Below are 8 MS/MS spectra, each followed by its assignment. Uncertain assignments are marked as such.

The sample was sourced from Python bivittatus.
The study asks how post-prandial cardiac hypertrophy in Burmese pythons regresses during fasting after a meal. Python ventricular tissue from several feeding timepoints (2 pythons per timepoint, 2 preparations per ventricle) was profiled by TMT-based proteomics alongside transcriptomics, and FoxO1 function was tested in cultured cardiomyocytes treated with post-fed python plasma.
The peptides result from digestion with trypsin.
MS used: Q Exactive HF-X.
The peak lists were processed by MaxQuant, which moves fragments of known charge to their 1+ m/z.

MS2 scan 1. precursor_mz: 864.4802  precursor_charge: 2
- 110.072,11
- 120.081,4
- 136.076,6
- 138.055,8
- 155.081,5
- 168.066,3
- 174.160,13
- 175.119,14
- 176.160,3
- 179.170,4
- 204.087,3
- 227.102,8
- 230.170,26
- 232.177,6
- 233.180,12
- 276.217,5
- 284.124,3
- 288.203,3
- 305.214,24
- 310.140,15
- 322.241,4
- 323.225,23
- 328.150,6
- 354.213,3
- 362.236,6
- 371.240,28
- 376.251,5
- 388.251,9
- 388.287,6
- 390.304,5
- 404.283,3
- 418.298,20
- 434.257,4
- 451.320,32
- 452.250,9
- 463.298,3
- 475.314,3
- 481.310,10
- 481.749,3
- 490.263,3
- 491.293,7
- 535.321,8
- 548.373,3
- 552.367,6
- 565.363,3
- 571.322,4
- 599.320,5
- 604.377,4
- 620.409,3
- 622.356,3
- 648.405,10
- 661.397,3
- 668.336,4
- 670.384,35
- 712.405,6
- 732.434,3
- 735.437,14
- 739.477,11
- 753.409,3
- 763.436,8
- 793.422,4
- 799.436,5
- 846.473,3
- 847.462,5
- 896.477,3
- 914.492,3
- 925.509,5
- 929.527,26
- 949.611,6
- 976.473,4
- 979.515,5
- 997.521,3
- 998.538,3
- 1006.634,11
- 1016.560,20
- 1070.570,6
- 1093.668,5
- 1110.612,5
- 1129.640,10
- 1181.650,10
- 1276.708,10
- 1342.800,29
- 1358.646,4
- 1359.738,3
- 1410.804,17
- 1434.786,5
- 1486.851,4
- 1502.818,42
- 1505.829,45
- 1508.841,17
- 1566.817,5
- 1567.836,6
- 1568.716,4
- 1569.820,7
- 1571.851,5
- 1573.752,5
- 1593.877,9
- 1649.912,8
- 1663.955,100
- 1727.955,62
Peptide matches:
#1 (tmtpro)-M(ox)FLSYP(ox)TTK(tmtpro) (low)
Fragment assignments: Imm-F = 120.081, Imm-Y = 136.076, tag ion = 305.214, y1 = 451.320, b1 = 452.250, b2-CH4SO = 535.321, y2 = 552.367, a2 = 571.322, b2 = 599.320, b3-CH4SO = 648.405, b3 = 712.405, b4-CH4SO = 735.437, b4 = 799.436, y5 = 929.527, y6 = 1016.560, y7 = 1129.640, y8 = 1276.708, precursor = 1727.955

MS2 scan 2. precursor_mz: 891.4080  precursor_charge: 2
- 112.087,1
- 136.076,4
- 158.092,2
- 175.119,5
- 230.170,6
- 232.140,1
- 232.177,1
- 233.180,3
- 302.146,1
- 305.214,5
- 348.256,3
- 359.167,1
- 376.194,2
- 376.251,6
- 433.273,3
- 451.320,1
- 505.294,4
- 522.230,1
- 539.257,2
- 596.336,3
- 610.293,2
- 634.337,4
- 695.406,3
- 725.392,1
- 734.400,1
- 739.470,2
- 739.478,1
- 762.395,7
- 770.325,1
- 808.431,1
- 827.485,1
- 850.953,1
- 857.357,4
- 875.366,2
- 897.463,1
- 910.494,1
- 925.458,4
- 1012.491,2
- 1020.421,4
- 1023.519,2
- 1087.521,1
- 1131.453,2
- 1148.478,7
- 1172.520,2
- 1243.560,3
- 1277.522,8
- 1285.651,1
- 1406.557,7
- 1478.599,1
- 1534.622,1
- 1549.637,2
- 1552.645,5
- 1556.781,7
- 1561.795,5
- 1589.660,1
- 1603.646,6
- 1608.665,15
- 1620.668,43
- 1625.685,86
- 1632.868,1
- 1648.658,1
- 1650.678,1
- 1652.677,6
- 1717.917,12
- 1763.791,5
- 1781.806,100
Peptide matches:
#1 (tmtpro)-EAEQYSC(cam)AYGSGR (low)
#2 (tmtpro)-AEEQYSC(cam)AYGSGR (low)
Fragment assignments, assuming the first: Imm-R-NH3 = 112.087, Imm-Y = 136.076, y1-NH3 = 158.092, y1 = 175.119, y2 = 232.140, y3-NH3 = 302.146, tag ion = 305.214, y4-NH3 = 359.167, y4 = 376.194, b2 = 505.294, y5-NH3 = 522.230, y5 = 539.257, y6 = 610.293, b3 = 634.337, a4 = 734.400, b4 = 762.395, y7 = 770.325, y8 = 857.357, a5 = 897.463, b5 = 925.458, b6 = 1012.491, y9 = 1020.421, y10-NH3 = 1131.453, y10 = 1148.478, b7 = 1172.520, b8 = 1243.560, y11 = 1277.522, precursor = 1781.806

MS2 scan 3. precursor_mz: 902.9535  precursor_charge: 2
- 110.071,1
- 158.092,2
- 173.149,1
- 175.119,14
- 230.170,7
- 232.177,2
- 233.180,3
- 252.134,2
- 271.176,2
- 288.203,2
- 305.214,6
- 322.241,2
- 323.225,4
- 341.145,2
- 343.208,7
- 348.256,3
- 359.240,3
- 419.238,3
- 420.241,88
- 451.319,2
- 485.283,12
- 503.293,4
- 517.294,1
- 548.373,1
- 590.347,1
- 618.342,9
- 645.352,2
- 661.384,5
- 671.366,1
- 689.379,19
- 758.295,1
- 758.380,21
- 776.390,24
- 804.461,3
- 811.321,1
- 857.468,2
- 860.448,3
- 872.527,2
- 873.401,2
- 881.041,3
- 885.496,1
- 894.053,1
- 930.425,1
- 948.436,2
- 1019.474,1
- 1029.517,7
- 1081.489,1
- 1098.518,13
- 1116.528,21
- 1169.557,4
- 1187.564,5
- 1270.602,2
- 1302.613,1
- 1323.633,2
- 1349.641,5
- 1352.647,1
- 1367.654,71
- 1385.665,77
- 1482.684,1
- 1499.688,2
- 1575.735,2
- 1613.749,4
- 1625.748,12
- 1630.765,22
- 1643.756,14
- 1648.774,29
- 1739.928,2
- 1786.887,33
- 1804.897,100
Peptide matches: not identified

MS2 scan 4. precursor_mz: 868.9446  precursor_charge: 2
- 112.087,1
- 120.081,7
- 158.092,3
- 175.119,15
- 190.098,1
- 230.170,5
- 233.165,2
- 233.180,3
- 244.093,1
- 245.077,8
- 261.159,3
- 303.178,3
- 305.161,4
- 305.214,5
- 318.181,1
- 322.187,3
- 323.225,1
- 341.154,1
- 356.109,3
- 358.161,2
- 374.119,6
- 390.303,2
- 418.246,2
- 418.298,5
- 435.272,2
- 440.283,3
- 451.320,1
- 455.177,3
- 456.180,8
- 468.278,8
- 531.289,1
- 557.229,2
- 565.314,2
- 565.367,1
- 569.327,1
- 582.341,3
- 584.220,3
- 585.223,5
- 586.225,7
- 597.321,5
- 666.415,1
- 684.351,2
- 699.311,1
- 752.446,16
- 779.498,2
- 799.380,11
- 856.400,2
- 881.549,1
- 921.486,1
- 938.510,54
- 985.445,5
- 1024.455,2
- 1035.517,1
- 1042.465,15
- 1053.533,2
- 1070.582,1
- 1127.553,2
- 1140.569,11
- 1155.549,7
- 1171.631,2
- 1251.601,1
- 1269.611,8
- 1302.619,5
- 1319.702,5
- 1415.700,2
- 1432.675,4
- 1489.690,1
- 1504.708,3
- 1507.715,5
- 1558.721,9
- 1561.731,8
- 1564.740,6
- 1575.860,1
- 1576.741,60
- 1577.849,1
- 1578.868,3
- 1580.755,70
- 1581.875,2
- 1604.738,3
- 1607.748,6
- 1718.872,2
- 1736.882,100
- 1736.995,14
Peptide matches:
#1 (tmtpro)-YESDGEGIFLFR (high)
Intensity explained: 52% | Species: Python bivittatus
Fragment assignments: Imm-R-NH3 = 112.087, Imm-F = 120.081, y1-NH3 = 158.092, y1 = 175.119, int(GEG) = 244.093, y2-NH3 = 305.161, tag ion = 305.214, int(GIF) = 318.181, y2 = 322.187, y3-NH3 = 418.246, y3 = 435.272, a1 = 440.283, b1 = 468.278, y4-NH3 = 565.314, a2 = 569.327, y4 = 582.341, b2 = 597.321, b3 = 684.351, y6 = 752.446, b4 = 799.380, b5 = 856.400, y8-NH3 = 921.486, y8 = 938.510, b6 = 985.445, b7-H2O = 1024.455, y9-H2O = 1035.517, b7 = 1042.465, y9 = 1053.533, a8 = 1127.553, y10 = 1140.569, b8 = 1155.549, y11-H2O = 1251.601, y11 = 1269.611, b9 = 1302.619, b10 = 1415.700, precursor = 1736.882

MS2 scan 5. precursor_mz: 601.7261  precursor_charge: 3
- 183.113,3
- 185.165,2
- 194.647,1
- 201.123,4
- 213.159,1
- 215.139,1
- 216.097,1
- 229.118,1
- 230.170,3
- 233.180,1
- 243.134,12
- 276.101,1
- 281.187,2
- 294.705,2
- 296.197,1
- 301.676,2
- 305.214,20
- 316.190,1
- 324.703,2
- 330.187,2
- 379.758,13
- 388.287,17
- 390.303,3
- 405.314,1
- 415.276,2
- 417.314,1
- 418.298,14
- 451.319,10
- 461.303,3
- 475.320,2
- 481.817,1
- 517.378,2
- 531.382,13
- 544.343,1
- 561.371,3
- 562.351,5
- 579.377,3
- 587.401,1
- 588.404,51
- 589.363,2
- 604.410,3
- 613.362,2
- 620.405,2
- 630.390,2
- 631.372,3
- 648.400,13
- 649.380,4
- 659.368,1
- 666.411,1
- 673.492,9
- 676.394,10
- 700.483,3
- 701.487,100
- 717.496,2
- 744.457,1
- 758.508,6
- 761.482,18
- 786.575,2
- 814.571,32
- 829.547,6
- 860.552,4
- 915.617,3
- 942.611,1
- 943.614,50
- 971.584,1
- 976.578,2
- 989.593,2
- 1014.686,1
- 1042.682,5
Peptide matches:
#1 (tmtpro)-LIGLLEVLS(-h2o)QK(tmtpro) (fairly high)
Intensity explained: 79% | Species: Python bivittatus
Fragment assignments: int(LS(-h2o)) = 183.113, int(VL-CO) = 185.165, int(EV-CO) = 201.123, int(VL) = 213.159, int(LE-CO) = 215.139, int(EV) = 229.118, int(LE) = 243.134, tag ion = 305.214, y3-NH3++ = 316.190, y3++ = 324.703, a1 = 390.303, b1 = 418.298, y1 = 451.319, b2 = 531.382, y2-H2O = 561.371, y2-NH3 = 562.351, y2 = 579.377, b3 = 588.404, y3-H2O = 630.390, y3-NH3 = 631.372, y3 = 648.400, a4 = 673.492, b4 = 701.487, y4-NH3 = 744.457, y4 = 761.482, a5 = 786.575, b5 = 814.571, y5 = 860.552, a6 = 915.617, b6 = 943.614, y6-H2O = 971.584, y6 = 989.593, a7 = 1014.686, b7 = 1042.682

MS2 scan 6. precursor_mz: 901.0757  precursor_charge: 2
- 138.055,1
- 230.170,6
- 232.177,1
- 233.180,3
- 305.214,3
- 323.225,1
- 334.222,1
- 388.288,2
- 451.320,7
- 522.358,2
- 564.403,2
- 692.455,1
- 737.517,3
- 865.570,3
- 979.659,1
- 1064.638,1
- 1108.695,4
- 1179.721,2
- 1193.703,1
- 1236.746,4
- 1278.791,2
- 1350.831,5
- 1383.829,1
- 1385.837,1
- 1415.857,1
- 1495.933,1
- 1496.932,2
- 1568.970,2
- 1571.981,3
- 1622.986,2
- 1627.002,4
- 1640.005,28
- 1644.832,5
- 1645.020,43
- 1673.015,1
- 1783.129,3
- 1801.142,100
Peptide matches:
#1 (tmtpro)-K(tmtpro)EELAVAK(tmtpro) via the M+1 peak (low)
#2 (tmtpro)-EK(tmtpro)LEAVAK(tmtpro) via the M+1 peak (very low)
Fragment assignments, assuming the first: tag ion = 305.214, y1 = 451.320, y2 = 522.358, b1 = 737.517, b4 = 1108.695, b5 = 1179.721, b6 = 1278.791

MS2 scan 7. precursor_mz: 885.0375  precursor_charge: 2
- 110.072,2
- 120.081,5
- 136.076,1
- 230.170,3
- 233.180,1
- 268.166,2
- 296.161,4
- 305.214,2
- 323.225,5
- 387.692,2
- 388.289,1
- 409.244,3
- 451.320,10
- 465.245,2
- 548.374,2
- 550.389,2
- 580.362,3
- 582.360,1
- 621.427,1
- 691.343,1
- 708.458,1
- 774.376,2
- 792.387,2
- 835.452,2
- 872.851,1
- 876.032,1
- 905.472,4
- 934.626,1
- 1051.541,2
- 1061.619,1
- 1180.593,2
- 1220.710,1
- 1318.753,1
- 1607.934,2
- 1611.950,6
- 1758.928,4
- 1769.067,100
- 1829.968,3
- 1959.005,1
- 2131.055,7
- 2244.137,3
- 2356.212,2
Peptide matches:
#1 (tmtpro)-SLSQDLLSAVK(tmtpro) (fairly high)
Intensity explained: 60% | Species: Python bivittatus | Termini: one end was not made by the enzyme
Fragment assignments: tag ion = 305.214, y1 = 451.320, y2 = 550.389, y3 = 621.427, y4 = 708.458, b5 = 835.452, precursor-H2O++ = 876.032, y6 = 934.626, b7 = 1061.619, b10 = 1318.753, precursor = 1769.067

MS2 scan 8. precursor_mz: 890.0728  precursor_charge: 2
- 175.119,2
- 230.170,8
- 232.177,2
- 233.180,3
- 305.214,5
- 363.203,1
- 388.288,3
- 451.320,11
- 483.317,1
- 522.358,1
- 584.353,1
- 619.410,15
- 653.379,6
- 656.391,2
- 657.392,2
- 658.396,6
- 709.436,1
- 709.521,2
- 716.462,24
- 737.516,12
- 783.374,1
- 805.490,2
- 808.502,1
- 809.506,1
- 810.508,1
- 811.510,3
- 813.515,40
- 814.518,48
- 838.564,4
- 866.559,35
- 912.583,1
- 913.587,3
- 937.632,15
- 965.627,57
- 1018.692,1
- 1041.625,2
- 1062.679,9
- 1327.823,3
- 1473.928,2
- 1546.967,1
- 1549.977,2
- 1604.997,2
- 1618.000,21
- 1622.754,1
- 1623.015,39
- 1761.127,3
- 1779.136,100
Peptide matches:
#1 (tmtpro)-K(tmtpro)EVPPPAK(tmtpro) via the M+1 peak (high)
Intensity explained: 57% | Species: Python bivittatus
Fragment assignments: tag ion = 305.214, int(PPPA) = 363.203, y1 = 451.320, y2 = 522.358, y3 = 619.410, a1 = 709.521, y4 = 716.462, b1 = 737.516, y5 = 813.515, y5 iso1 = 814.518, a2 = 838.564, b2 = 866.559, y6 = 912.583, y6 iso1 = 913.587, a3 = 937.632, b3 = 965.627, y7 = 1041.625, b4 = 1062.679, b7 = 1327.823